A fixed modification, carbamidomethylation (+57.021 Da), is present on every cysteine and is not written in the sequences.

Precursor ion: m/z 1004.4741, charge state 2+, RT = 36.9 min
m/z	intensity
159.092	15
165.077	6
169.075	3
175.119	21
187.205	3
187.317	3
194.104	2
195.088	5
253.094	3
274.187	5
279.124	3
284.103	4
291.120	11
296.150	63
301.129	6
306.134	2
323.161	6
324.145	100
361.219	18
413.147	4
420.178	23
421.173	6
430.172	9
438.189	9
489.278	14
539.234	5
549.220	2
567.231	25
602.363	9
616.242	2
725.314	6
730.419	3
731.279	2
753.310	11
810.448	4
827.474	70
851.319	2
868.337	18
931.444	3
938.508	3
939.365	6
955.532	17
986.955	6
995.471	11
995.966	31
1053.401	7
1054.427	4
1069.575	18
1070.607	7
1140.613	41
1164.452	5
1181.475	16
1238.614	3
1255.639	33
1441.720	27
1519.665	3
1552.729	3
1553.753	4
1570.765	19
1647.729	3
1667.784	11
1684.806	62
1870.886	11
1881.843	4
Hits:
1. HWNEWDANQPQLQSVR, 99%
Mods: none; Precursor mass error: -0.5 ppm; Intensity explained: 88%; Bond coverage: 15 of 15; Source protein: Beta-crystallin B3 (CRYBB3, P19141); Residues: 180-195; Protein's organism: Bos taurus; Precursor neutral mass: 2006.934 Da; Residues whose order the peaks leave open: none
Ions assigned:
- y1, 175.12
- y2, 274.19
- y3, 361.22
- y4, 489.28
- y5, 602.36
- y6, 730.42
- y7, 827.47
- y8, 955.53
- y9, 1069.58
- y10, 1140.61
- y11, 1255.64
- y12, 1441.72
- y13, 1570.77
- y14, 1684.81
- y15, 1870.89
- b2, 324.15
- b3, 438.19
- b4, 567.23
- b5, 753.31
- b6, 868.34
- b9, 1181.48
- b12, 1519.67
- b13, 1647.73
- y7-NH3, 810.45
- y8-NH3, 938.51
- y11-NH3, 1238.61
- y14-NH3, 1667.78
- b2-H2O, 306.13
- b3-H2O, 420.18
- b4-H2O, 549.22
- b9-NH3, 1164.45
- a2, 296.15
- a4, 539.23
- a5, 725.31
- precursor-H2O 2+, 995.47
- precursor-NH3 2+, 995.97
- internal WN, 301.13
- internal WNE, 430.17
- imm(W), 159.09

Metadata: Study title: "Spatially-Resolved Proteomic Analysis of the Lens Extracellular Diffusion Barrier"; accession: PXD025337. This one is from Bos taurus. Experimental condition: material: lens cortex (laser capture microdissected). Proteolysis was carried out with trypsin. The instrument was Q Exactive Plus, and the fragmentation method was HCD.